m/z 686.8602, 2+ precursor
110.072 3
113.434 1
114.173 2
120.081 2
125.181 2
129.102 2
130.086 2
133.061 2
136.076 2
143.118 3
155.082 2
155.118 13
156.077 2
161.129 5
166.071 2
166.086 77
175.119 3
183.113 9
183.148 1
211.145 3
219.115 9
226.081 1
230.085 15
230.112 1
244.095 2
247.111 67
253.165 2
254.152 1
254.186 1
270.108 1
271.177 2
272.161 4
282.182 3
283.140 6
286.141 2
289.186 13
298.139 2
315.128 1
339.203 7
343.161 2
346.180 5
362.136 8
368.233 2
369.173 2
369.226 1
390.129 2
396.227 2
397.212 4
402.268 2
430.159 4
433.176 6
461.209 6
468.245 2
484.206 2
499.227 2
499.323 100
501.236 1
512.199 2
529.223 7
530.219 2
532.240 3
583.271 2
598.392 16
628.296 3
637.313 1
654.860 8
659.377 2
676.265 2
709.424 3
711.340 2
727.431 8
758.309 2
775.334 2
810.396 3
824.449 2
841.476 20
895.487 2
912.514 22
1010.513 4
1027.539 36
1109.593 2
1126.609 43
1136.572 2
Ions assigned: nothing assigned
Proposed peptide: no peptide assigned
Precursor neutral mass: 1371.706 Da

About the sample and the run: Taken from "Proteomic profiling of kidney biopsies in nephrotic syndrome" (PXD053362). Derived from Homo sapiens. Sample conditions: material: laser-microdissected kidney biopsy tissue (FFPE); clinical group: idiopathic nephrotic syndrome. Protease used: trypsin. Fragmentation: HCD; instrument: Orbitrap Exploris 480.